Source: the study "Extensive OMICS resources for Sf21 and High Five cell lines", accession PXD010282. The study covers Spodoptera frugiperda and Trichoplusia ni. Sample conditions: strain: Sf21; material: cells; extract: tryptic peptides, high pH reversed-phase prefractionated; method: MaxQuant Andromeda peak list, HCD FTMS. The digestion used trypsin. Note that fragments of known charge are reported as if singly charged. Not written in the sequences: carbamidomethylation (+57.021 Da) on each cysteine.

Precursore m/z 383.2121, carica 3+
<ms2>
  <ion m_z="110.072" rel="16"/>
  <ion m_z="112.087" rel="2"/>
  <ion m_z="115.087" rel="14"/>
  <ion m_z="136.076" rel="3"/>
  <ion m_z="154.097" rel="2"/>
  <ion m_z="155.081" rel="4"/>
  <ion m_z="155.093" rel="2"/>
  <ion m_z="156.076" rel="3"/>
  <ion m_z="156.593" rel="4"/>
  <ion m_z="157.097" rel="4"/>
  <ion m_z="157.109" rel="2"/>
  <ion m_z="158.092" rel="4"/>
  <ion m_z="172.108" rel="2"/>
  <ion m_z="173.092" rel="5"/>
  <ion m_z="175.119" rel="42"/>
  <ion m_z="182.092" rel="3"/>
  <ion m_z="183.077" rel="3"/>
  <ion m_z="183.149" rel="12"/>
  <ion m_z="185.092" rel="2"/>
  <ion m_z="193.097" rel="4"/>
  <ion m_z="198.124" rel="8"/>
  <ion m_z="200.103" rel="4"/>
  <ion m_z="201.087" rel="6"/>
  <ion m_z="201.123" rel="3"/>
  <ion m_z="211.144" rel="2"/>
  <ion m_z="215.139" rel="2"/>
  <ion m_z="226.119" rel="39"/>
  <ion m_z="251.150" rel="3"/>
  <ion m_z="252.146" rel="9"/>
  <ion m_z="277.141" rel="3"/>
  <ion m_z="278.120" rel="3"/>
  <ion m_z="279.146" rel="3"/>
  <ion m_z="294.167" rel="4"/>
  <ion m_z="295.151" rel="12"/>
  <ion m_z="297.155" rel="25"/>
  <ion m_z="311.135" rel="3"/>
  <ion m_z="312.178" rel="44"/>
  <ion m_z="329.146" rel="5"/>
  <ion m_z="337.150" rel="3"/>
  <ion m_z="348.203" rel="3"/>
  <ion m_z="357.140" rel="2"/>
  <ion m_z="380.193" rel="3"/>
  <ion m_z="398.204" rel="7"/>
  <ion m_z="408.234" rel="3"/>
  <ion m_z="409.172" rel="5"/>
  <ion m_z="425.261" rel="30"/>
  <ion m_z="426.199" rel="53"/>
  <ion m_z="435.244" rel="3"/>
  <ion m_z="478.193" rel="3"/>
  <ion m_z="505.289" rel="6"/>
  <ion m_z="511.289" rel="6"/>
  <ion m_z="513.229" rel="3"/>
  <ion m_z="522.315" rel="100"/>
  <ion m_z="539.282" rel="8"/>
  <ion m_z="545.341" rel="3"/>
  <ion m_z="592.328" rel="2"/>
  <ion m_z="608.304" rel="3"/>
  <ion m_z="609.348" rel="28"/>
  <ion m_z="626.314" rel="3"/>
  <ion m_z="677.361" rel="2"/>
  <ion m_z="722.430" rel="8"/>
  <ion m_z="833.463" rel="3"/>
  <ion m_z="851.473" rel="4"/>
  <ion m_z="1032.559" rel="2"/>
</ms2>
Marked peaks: 522.315 [y4], 426.199 [b4], 312.178 [y2], 175.119 [y1], 226.119 [b2], 425.261 [y3], 609.348 [y5], 297.155 [b3], 110.072 [imm. H], 183.149 [internal-PI-CO], 295.151 [y2-NH3], 539.282 [b5], 198.124 [a2], 722.430 [y6], 398.204 [a4], 201.087 [internal-AE], 505.289 [y4-NH3], 511.289 [a5], 409.172 [b4-NH3], 173.092 [internal-AE-CO], 329.146 [internal-QAE], 294.167 [y2-H2O], 851.473 [y7], 200.103 [internal-QA], 158.092 [y1-NH3], 157.097 [internal-SP-CO], 156.593 [y2 2+], 408.234 [y3-NH3], 348.203 [internal-PIH], 311.135 [internal-QAE-H2O], 626.314 [b6], 608.304 [b6-H2O], 251.150 [internal-IH], 279.146 [b3-H2O], 183.077 [internal-AE-H2O], 201.123 [internal-IS], 833.463 [y7-H2O], 172.108 [internal-QA-CO], 211.144 [internal-PI], 185.092 [internal-SP], 157.109 [y1-H2O], 112.087 [imm. R-NH3], 1032.559 [y9-H2O]
Possible identities:
  PQAEISPIHR - 90%
Modified residues: none
Theoretical neutral mass: 1146.6146 Da
Precursor mass error: -0.1 ppm
Explained intensity: 88%
Measured neutral mass: 1146.614 Da
Order not fixed by the main ion series: P1-Q2